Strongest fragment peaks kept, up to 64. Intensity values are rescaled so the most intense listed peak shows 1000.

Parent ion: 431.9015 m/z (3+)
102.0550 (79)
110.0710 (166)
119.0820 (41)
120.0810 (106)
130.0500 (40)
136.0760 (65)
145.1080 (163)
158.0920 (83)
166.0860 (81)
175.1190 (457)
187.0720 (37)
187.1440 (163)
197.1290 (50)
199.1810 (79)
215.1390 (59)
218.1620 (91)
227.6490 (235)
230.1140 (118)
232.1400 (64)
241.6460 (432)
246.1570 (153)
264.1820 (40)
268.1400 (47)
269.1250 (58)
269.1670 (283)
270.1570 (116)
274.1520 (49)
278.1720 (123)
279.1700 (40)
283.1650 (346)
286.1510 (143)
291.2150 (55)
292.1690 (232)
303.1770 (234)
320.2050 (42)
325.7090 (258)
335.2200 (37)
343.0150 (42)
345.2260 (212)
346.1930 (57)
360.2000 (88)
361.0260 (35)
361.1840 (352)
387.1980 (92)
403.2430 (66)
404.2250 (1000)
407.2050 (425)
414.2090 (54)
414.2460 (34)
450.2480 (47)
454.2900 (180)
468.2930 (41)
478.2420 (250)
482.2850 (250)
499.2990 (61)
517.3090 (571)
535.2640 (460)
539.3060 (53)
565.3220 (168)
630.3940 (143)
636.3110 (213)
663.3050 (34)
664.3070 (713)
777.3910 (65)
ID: [iTRAQ4plex]-FDAGELITQR
ID confidence: near certain, 99%
Could also be: none in contention
Mods: an iTRAQ 4-plex tag on the N-terminus
Monoisotopic mass: 1292.6847 Da
Error: -1.5 ppm
Intensity explained: 55%
Precursor neutral mass: 1292.683 Da
Order not shown by the fragments: F1-D2
Fragment ions:
102.0550  immonium E
120.0810  immonium F
145.1080  tag ion
158.0920  y1-NH3
175.1190  y1
187.0720  int(DA)
187.1440  int(IT-CO)
197.1290  int(IT-H2O)
215.1390  int(IT)
230.1140  int(TQ)
264.1820  a1
286.1510  y2-NH3
303.1770  y2
387.1980  y3-NH3
404.2250  y3
407.2050  b2
450.2480  a3
478.2420  b3
499.2990  y4-H2O
517.3090  y4
535.2640  b4
630.3940  y5
636.3110  a5
664.3070  b5
777.3910  b6

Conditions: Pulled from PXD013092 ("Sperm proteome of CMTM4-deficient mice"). Sample species: Mus musculus. The proteins were cleaved with trypsin. Acquisition was done on Q Exactive.